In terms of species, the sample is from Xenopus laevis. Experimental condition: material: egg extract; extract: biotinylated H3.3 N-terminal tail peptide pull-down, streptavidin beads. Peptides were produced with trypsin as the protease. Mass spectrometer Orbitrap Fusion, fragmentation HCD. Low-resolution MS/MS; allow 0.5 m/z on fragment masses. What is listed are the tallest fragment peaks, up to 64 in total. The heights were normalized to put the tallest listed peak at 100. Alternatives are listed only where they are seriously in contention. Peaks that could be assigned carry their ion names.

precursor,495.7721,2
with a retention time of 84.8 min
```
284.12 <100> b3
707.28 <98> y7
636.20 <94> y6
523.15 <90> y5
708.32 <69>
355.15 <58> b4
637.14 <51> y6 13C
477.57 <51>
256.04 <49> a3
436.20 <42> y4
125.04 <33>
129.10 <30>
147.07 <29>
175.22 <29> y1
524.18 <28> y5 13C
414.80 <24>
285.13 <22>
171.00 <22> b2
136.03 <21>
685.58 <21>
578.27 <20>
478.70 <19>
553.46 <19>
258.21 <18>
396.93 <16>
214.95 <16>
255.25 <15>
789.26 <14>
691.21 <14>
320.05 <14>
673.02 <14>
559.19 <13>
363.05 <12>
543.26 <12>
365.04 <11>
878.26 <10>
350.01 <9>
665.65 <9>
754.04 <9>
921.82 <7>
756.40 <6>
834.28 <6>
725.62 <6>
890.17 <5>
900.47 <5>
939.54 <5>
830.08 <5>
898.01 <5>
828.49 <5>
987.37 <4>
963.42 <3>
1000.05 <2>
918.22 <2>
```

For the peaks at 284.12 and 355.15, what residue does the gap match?
The observed gap, 71.03, agrees with the residue mass of alanine (A), 71.04.

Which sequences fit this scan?
(ac)-AGLALSGFGR (prob. 99%)

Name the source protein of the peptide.
Dimethylargininase (XELAEV_18025040mg, A0A974CZ66), residues 2 to 11; the same sequence is also encoded elsewhere (other genes: 2).